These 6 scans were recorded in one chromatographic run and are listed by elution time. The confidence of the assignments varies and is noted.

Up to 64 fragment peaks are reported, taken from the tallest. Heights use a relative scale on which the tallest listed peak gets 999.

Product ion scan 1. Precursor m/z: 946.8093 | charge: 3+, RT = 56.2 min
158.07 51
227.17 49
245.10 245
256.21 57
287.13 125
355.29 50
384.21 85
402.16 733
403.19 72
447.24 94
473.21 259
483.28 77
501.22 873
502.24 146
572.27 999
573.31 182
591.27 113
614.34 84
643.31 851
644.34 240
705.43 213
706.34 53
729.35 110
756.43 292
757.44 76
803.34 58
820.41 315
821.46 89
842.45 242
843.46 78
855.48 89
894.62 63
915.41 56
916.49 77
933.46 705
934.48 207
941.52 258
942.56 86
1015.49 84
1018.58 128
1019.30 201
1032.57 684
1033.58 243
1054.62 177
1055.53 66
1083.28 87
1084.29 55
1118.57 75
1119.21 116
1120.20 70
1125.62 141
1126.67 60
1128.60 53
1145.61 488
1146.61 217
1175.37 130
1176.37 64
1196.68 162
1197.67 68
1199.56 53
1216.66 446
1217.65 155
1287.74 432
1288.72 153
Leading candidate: no peptide assigned

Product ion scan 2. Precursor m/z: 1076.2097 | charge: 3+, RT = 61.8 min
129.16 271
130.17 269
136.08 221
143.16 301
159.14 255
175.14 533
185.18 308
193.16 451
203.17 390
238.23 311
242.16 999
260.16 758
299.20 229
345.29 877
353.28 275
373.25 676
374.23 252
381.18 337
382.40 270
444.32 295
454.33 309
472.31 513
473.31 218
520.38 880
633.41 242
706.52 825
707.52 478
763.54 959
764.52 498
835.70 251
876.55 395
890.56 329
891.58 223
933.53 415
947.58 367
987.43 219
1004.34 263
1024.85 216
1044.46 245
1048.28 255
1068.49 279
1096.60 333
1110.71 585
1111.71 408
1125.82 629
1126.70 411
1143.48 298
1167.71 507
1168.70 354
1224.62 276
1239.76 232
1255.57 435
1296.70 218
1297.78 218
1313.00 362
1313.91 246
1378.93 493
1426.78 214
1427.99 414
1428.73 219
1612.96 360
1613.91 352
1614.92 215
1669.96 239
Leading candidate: TTGIVMDSGDGVSHTVPIYEGYALPH[Carbamidomethyl]AILR
Probability correct: 0.35
Lower-ranked matches: n/a
Ion assignments:
136.08 → immonium Y
175.14 → y1
203.17 → b2
242.16 → b3-H2O
260.16 → b3
373.25 → b4
444.32 → a5
454.33 → y4-H2O or b5-H2O
472.31 → y4 or b5
763.54 → y6
764.52 → y6 isotope
835.70 → y14++
876.55 → y7
947.58 → y8
1004.34 → y17++
1110.71 → y9
1111.71 → y9 isotope
1125.82 → y20++
1167.71 → y10
1168.70 → y10 isotope
1255.57 → y23++
1296.70 → y11
1297.78 → y11 isotope
1313.00 → y24++
1427.99 → y26++
1669.96 → y14

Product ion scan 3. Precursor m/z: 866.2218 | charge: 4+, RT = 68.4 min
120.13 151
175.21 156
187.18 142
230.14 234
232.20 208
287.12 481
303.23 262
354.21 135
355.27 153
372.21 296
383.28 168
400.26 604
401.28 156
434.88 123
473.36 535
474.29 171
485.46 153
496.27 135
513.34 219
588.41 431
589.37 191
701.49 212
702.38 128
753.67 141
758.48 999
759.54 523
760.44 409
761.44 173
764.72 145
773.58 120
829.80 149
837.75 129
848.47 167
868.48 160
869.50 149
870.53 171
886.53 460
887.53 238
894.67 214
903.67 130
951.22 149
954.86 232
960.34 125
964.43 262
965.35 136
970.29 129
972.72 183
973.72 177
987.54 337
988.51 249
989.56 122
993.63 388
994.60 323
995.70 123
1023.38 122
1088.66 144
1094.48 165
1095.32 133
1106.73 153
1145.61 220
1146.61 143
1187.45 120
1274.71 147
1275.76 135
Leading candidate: DNGIIPGIKVDKGVVPLAGTLEEGTTQGLDGLAGR as its M+1 isotope
Probability correct: 0.99
Lower-ranked matches: n/a
Modifications: none
Ion assignments:
175.21 → y1
230.14 → b2
232.20 → y2
287.12 → b3
303.23 → y3
372.21 → a4
400.26 → b4
401.28 → b4 isotope
473.36 → y5
474.29 → y5 isotope
496.27 → b5-NH3
513.34 → b5
588.41 → y6
589.37 → y6 isotope
701.49 → y7
753.67 → b15++
758.48 → y8
759.54 → y8 isotope
868.48 → y9-H2O
886.53 → y9
887.53 → y9 isotope
987.54 → y10
988.51 → y10 isotope
1088.66 → y11
1094.48 → b22++
1145.61 → y12
1146.61 → y12 isotope
1187.45 → b24++
1274.71 → y13
1275.76 → y13 isotope

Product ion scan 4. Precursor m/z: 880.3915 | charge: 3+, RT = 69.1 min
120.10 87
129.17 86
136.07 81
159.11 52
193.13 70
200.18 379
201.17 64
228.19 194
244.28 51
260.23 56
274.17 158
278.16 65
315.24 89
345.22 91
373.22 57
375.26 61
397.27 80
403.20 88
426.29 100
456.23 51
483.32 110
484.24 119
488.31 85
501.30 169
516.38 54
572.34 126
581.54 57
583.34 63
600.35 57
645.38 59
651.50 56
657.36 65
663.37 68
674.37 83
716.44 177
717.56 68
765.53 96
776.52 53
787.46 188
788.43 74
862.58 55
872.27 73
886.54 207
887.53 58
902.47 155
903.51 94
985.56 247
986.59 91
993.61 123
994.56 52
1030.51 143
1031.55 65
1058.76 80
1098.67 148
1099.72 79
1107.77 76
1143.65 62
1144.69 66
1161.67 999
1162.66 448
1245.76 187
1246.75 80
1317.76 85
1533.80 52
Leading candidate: GYGFVEFDDYRDAEDAIDELNGK as its M+1 isotope
Probability correct: 0.50
Lower-ranked matches: n/a
Ion assignments:
120.10 → immonium F
129.17 → y1-H2O
136.07 → immonium Y
193.13 → a2
260.23 → b3-H2O
278.16 → b3
397.27 → a4
645.38 → y12++
657.36 → y6-H2O
862.58 → y15++
993.61 → y17++
1030.51 → b9
1031.55 → b9 isotope
1098.67 → y19-H2O++
1107.77 → y19++

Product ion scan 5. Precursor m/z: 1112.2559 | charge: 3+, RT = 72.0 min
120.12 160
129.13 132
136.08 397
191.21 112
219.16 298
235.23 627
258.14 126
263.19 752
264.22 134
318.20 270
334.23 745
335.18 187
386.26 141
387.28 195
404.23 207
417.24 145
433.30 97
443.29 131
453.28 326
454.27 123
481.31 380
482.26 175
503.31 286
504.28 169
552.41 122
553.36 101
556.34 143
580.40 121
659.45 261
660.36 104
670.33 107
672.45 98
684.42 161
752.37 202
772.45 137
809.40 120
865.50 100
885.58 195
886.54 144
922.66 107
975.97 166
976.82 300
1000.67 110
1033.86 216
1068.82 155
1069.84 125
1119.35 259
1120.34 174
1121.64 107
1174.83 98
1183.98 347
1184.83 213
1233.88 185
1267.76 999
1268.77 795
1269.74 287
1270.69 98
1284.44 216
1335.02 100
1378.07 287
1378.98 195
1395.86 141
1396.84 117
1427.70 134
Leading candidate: YVAFVSTTVETANPESELKPGLDLLGVVQEK as its M+1 isotope
Probability correct: 0.70
Lower-ranked matches: YVAFVSTTVETAN[Deamidated]PESELKPGLDLLGVVQEK (0.25)
Either deamidation, or the instrument picked a heavier isotope.
Ion assignments, assuming the first:
120.12 → immonium F
129.13 → y1-H2O
136.08 → immonium Y
235.23 → a2
263.19 → b2
334.23 → b3
386.26 → y3-H2O
404.23 → y3
443.29 → y8++
453.28 → a4
481.31 → b4
503.31 → y4
552.41 → a5
580.40 → b5
659.45 → y6
660.36 → y6 isotope
772.45 → y7
885.58 → y8
975.97 → y18++
1000.67 → y9
1068.82 → y20++
1119.35 → y21++
1174.83 → y22-H2O++
1183.98 → y22++
1267.76 → y12
1268.77 → y12 isotope
1378.07 → y26++
1395.86 → y13
1396.84 → y13 isotope
1427.70 → y27++

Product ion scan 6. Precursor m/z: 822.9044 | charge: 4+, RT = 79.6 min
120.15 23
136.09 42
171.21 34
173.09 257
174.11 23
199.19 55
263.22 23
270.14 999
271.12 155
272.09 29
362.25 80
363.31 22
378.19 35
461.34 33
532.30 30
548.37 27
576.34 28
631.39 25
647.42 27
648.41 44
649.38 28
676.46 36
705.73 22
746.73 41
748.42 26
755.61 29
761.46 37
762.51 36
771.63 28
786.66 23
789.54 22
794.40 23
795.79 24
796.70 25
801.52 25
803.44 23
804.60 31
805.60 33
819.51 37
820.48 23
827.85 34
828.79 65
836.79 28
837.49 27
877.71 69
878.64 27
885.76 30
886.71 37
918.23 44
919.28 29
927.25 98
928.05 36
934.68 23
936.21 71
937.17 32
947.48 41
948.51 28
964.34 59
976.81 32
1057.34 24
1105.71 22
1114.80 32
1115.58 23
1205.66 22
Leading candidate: KAFDDAIADLDSVDEEGYKDSTLIM[Oxidation]QLLR as its M+1 isotope
Probability correct: 0.99
Lower-ranked matches: n/a
Modifications: oxidation on M25
Ion assignments:
120.15 → immonium F
136.09 → immonium Y
270.14 → y2-H2O
648.41 → b6
676.46 → y5
761.46 → b7
789.54 → y6
803.44 → b15++
947.48 → b9
948.51 → b9 isotope
1114.80 → y19++
1205.66 → y10

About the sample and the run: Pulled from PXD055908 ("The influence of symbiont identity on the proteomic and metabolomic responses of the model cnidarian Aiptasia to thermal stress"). Species sampled: Exaiptasia diaphana. Conditions of this sample: material: host tissue fraction (symbionts removed). Digestion enzyme: trypsin. Instrument: Orbitrap Fusion Lumos; fragmentation: HCD. Fragment masses are of low resolution, good to about 0.5 m/z.